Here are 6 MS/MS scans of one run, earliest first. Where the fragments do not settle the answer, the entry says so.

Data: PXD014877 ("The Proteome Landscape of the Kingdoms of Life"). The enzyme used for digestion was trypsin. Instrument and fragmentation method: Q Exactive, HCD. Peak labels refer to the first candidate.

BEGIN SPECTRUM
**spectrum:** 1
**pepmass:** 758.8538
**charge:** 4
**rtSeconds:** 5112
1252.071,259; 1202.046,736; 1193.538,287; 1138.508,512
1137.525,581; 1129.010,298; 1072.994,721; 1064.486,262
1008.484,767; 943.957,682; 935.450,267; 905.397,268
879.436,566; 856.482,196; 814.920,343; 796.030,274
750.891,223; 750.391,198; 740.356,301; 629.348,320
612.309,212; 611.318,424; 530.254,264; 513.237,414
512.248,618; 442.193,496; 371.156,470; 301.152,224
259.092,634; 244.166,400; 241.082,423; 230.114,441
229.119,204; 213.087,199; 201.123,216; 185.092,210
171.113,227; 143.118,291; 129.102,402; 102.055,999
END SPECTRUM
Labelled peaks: 244.166 -> y2 +PK, 856.482 -> y7, 750.391 -> y12 2+, 814.920 -> y13 2+ +E, 879.436 -> y14 2+ +E, 943.957 -> y15 2+ +E, 1008.484 -> y16 2+ +E, 1072.994 -> y17 2+ +E, 1137.525 -> y18 2+ +E, 230.114 -> b2 +QT, 530.254 -> b6, 1202.046 -> b21 2+, 129.102 -> y1-H2O, 935.450 -> y15-NH3 2+, 1064.486 -> y17-NH3 2+, 1129.010 -> y18-NH3 2+, 1193.538 -> y19-NH3 2+, 213.087 -> b2-NH3, 371.156 -> b4-NH3, 442.193 -> b5-NH3, 512.248 -> b6-H2O, 513.237 -> b6-NH3, 611.318 -> b7-H2O, 612.309 -> b7-NH3, 740.356 -> b8-H2O, 143.118 -> AV-CO internal, 171.113 -> AV internal, 201.123 -> VE-CO internal, 229.119 -> VE internal, 241.082 -> EE-H2O internal, 259.092 -> EE internal, 301.152 -> SAAA internal, 102.055 -> imm(E), 750.891 -> y12 2+ M+1
Peptide candidates:
  QTSAAAVEEEEEEEERQTENIEQKPK selected as M+1 (90%)
Formula: C123H199N35O54

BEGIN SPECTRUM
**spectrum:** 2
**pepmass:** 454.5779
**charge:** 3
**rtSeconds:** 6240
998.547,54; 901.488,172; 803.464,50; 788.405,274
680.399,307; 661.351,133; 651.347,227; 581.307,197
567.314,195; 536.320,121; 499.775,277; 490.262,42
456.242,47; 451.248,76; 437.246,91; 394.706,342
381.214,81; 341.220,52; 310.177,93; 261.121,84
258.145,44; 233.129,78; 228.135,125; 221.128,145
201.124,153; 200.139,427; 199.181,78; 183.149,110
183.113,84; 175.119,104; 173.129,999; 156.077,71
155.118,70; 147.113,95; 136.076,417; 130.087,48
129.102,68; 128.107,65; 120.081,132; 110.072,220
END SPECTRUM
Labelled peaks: 175.119 -> y1 +R, 437.246 -> y3 +YV, 536.320 -> y4 +V, 651.347 -> y5 +D, 788.405 -> y6 +H, 394.706 -> y6 2+, 901.488 -> y7 +L, 451.248 -> y7 2+, 998.547 -> y8 +P, 499.775 -> y8 2+, 581.307 -> y9 2+ +Y, 201.124 -> b2 +SI, 183.113 -> b2-H2O, 173.129 -> a2, 110.072 -> imm(H), 136.076 -> imm(Y)
Peptide candidates:
  SIYPLHDVYVR (99%)
Formula: C64H96N16O17
Precursor mass error: -1.5 ppm

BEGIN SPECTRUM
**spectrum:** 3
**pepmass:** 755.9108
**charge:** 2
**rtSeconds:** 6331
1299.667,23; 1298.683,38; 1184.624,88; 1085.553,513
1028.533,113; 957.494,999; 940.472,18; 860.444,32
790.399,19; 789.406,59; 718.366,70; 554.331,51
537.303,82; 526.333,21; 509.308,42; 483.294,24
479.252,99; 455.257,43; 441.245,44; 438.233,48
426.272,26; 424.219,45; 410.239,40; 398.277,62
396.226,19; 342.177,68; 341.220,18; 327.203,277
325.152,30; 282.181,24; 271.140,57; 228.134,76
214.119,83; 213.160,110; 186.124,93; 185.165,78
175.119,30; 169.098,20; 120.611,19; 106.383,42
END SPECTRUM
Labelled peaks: 175.119 -> y1 +R, 718.366 -> y7, 789.406 -> y8 +A, 860.444 -> y9 +A, 957.494 -> y10 +P, 479.252 -> y10 2+, 1028.533 -> y11 +A, 1085.553 -> y12 +G, 1184.624 -> y13 +V, 213.160 -> b2 +VL, 327.203 -> b3 +N, 426.272 -> b4 +V, 483.294 -> b5 +G, 554.331 -> b6 +A, 940.472 -> y10-NH3, 537.303 -> b6-NH3, 185.165 -> a2, 398.277 -> a4, 526.333 -> a6, 169.098 -> AP internal, 186.124 -> NV-CO internal, 214.119 -> NV internal, 228.134 -> LN internal, 271.140 -> NVG internal, 342.177 -> NVGA internal
Peptide candidates:
  VLNVGAPAAGMNAAVR (70%)
  VINVGAPAAGMNAAVR (30%)

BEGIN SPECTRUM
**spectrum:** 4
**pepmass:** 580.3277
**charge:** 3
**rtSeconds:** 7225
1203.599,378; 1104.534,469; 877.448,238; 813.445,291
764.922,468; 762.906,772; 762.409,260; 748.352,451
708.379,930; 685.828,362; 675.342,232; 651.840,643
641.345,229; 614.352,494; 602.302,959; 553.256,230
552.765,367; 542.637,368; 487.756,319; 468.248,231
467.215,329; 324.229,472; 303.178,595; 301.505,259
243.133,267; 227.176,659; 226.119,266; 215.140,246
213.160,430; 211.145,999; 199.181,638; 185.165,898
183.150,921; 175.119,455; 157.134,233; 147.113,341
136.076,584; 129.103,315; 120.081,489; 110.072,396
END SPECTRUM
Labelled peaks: 175.119 -> y1 +R, 748.352 -> y6, 1104.534 -> y9 +GNK(cam), 552.765 -> y9 2+, 1203.599 -> y10 +V, 602.302 -> y10 2+, 651.840 -> y11 2+ +V, 708.379 -> y12 2+ +L, 764.922 -> y13 2+ +L, 813.445 -> y14 2+ +P, 542.637 -> y14 3+, 211.145 -> b2 +IP, 324.229 -> b3 +L, 183.150 -> a2, 185.165 -> LV-CO internal, 199.181 -> LL-CO internal, 213.160 -> LV internal, 215.140 -> LE-CO internal, 227.176 -> LL internal, 243.133 -> LE internal
Peptide candidates:
  IPLLVVGNK(cam)SDLEER (70%)

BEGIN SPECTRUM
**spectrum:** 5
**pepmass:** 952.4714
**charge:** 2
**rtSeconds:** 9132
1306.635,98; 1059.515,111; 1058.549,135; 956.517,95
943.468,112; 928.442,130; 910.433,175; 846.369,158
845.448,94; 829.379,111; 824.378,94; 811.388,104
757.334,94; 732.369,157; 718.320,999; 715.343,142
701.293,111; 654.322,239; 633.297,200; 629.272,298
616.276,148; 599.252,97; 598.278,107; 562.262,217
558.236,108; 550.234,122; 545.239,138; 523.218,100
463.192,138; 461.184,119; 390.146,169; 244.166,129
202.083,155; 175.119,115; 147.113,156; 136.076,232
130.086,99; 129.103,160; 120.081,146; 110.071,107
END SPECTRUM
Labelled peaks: 550.234 -> y6, 718.320 -> y8 +PA, 846.369 -> y10 +GA, 202.083 -> b2 +SN, 463.192 -> b4 +FN, 562.262 -> b5 +V, 633.297 -> b6 +A, 732.369 -> b7 +V, 845.448 -> b8 +L, 1058.549 -> b10 +NV, 654.322 -> y8-CH4SO, 701.293 -> y8-NH3, 545.239 -> b5-NH3, 616.276 -> b6-NH3, 715.343 -> b7-NH3, 943.468 -> parent-H2O 2+, 390.146 -> AGM(ox)N internal, 558.236 -> PAAGM(ox)N internal, 120.081 -> imm(F)
Peptide candidates:
  SNFNVAVLNVGAPAAGM(ox)NAA (90%)
Formula: C81H130N24O27S
Precursor mass error: +1.3 ppm

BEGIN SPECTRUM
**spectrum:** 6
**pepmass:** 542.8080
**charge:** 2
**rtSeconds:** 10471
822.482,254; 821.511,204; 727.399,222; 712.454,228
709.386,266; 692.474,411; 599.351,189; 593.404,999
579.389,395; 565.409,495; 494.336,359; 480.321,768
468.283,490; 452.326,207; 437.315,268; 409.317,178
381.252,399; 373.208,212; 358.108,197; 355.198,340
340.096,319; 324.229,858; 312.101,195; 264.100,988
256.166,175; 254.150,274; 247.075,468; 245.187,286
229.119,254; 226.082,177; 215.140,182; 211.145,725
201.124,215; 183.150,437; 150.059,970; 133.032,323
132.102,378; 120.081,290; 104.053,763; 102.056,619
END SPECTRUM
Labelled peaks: 150.059 -> y1 +M, 264.100 -> y2 +N, 211.145 -> b2 +LP, 324.229 -> b3 +I, 437.315 -> b4 +I, 494.336 -> b5 +G, 593.404 -> b6 +V, 692.474 -> b7 +V, 821.511 -> b8 +E, 247.075 -> y2-NH3, 183.150 -> a2, 409.317 -> a4, 565.409 -> a6, 201.124 -> VE-CO internal, 229.119 -> VE internal, 256.166 -> GVV internal, 381.252 -> PIIG internal, 480.321 -> PIIGV internal, 579.389 -> PIIGVV internal, 102.056 -> imm(E), 104.053 -> imm(M)
Peptide candidates:
  LPIIGVVENM (99%)
Formula: C49H85N11O14S
Precursor mass error: +1.5 ppm